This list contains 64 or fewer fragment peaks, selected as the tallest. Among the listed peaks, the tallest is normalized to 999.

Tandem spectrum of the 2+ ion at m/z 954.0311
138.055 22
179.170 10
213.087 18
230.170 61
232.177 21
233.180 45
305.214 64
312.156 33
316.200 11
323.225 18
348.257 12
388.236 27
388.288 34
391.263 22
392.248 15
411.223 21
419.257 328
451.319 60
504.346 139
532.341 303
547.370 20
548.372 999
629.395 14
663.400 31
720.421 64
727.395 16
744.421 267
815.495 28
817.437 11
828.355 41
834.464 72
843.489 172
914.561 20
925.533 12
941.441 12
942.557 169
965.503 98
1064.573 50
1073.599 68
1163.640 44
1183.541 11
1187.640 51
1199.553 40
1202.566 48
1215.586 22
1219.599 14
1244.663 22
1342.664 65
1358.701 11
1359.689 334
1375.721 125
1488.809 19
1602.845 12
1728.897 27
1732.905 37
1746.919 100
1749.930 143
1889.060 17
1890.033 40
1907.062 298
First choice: [+304.2071]-NLPDVVMNGDPK[+304.2071] (confidence 0.99)
Modified residues: a TMTpro tag on the N-terminus and a TMTpro tag on K12
Calculated monoisotopic mass: 1906.0479 Da
Matched intensity: 82%
Bonds covered: 11 of 11
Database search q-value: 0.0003
Measured neutral mass: 1906.048 Da
Order not fixed by the main ion series: none
Peak annotations: 213.087 -> internal-PD, 305.214 -> cleaved tag, 312.156 -> internal-PDV, 391.263 -> a1, 411.223 -> internal-PDVV, 419.257 -> b1, 451.319 -> y1, 504.346 -> a2, 532.341 -> b2, 548.372 -> y2, 629.395 -> b3, 663.400 -> y3, 720.421 -> y4, 727.395 -> b4-NH3, 744.421 -> b4, 815.495 -> a5, 817.437 -> y5-NH3, 834.464 -> y5, 843.489 -> b5, 914.561 -> a6, 925.533 -> b6-NH3, 942.557 -> b6, 965.503 -> y6, 1064.573 -> y7, 1073.599 -> b7, 1163.640 -> y8, 1187.640 -> b8, 1244.663 -> b9, 1342.664 -> b10-NH3, 1358.701 -> y10-NH3, 1359.689 -> b10, 1375.721 -> y10, 1488.809 -> y11, 1907.062 -> p

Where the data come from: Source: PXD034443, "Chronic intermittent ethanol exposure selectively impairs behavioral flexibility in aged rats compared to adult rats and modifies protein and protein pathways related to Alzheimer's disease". The biological source of the sample is Rattus norvegicus. Proteolysis was carried out with trypsin. Measurements were performed with Q Exactive HF as the instrument.